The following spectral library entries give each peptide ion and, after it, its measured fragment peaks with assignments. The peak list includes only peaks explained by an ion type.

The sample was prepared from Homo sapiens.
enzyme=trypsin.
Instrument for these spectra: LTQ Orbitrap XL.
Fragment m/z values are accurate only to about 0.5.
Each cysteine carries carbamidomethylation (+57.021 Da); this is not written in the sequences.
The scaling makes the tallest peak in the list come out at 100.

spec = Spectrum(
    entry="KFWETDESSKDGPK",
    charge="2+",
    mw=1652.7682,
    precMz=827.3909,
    ms2=[(301.1,56,"y3"),(416.4,13,"y4"),(462.4,8,"b3"),(544.4,7,"y5"),(573.5,15,"b4-H2O"),(631.6,11,"y6"),(674.6,12,"b5-H2O"),(689.9,32,"y12 2+"),(718.7,20,"y7"),(719.7,7,"y7 iso1"),(763.5,100,"y13 2+"),(789.7,13,"b6-H2O"),(807.6,67,"b6"),(808.4,24,"b6 iso1"),(818.8,45,"p-H2O 2+"),(829.8,7,"y8-H2O"),(847.6,59,"y8"),(848.8,13,"y8 iso1"),(936.8,18,"b7"),(962.7,25,"y9"),(963.7,13,"y9 iso1"),(1023.7,12,"b8"),(1045.9,7,"y10-H2O"),(1063.6,70,"y10"),(1192.9,55,"y11"),(1193.8,8,"y11 iso1"),(1238.9,17,"b10"),(1335.8,34,"b11-H2O"),(1336.7,14,"b11-H2O iso1"),(1353.8,72,"b11"),(1354.8,47,"b11 iso1"),(1361.9,7,"y12-NH3"),(1378.9,25,"y12"),(1380.0,7,"y12 iso1"),(1410.9,8,"b12"),(1508.9,8,"y13-NH3"),(1526.2,9,"y13")]
)
Chance of being right: 99%

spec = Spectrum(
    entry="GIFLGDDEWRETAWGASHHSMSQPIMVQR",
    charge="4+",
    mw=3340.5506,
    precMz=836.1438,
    ms2=[(318.2,25,"b3"),(402.4,11,"y3"),(431.4,11,"b4"),(533.5,28,"y4"),(646.6,15,"y5"),(743.6,100,"y6"),(744.6,47,"y6 iso1"),(805.3,12,"y14 2+"),(867.6,64,"b15 2+"),(926.9,66,"y16 2+"),(958.8,16,"y8"),(971.3,34,"y25 3+"),(1300.4,9,"b23 2+"),(1491.0,10,"b13")]
)
Chance of being right: 99%